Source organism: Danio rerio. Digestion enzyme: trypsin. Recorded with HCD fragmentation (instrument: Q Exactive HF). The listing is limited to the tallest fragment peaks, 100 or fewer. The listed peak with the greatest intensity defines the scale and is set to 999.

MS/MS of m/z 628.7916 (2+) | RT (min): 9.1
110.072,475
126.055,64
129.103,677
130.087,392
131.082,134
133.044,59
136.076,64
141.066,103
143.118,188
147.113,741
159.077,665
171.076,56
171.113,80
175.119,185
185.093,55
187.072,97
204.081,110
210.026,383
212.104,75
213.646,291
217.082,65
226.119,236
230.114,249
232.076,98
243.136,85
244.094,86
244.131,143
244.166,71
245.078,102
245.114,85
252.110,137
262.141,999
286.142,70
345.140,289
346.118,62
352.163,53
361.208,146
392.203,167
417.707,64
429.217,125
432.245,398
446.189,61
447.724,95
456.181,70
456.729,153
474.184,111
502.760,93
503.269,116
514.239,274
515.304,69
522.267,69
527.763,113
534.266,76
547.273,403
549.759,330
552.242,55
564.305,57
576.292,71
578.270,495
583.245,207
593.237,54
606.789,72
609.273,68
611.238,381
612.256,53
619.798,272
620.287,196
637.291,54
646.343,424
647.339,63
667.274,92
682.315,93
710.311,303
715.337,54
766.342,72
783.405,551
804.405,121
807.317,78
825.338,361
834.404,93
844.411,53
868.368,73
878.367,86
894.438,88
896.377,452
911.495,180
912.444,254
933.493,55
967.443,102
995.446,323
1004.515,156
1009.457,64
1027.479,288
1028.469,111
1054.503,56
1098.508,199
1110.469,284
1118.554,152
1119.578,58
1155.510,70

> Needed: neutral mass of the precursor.
Applying (m/z − 1.00728) × 2 yields 1255.569 Da.

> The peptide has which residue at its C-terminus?
Lysine, K.

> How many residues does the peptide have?
Length: 12 residues.

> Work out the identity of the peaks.
262.14 is y2 | 147.11 is y1 | 129.10 is y1-H2O | 159.08 is b2 | 783.41 is y7 | 578.27 is y11 2+ | 110.07 is imm(H) | 896.38 is b9 | 646.34 is y6 | 547.27 is y5 | 432.25 is y4 | 130.09 is y1-NH3 | 611.24 is b6 | 825.34 is b8 | 549.76 is y10 2+ | 995.45 is b10 | 710.31 is b7 | 345.14 is b4 | 1027.48 is y9 | 1110.47 is b11 | 514.24 is y9 2+ | 912.44 is y8 | 230.11 is b3 | 583.25 is a6 | 1098.51 is y10 | 143.12 is int AV-CO | 392.20 is y7 2+ | 456.73 is y8 2+ | 361.21 is y3 | 244.13 is y2-H2O | 131.08 is a2 | 474.18 is b5 | 141.07 is b2-H2O | 245.08 is int DE | 187.07 is int AD | 447.72 is y8-H2O 2+ | 682.32 is a7 | 894.44 is y8-H2O | 244.09 is int GAD | 878.37 is b9-H2O | 245.11 is y2-NH3 | 171.11 is int AV | 212.10 is b3-H2O | 286.14 is int VDA | 217.08 is int DE-CO | 1009.46 is y9-H2O | 446.19 is a5 | 593.24 is b6-H2O | 352.16 is int HVD

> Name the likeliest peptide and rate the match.
1) TGADEHVDAVDK - almost certain

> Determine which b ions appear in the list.
b2, b3, b4, b5, b6, b7, b8, b9, b10 and b11.

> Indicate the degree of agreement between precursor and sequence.
The mass error is +0.5 ppm, as the calculated m/z is 628.7913.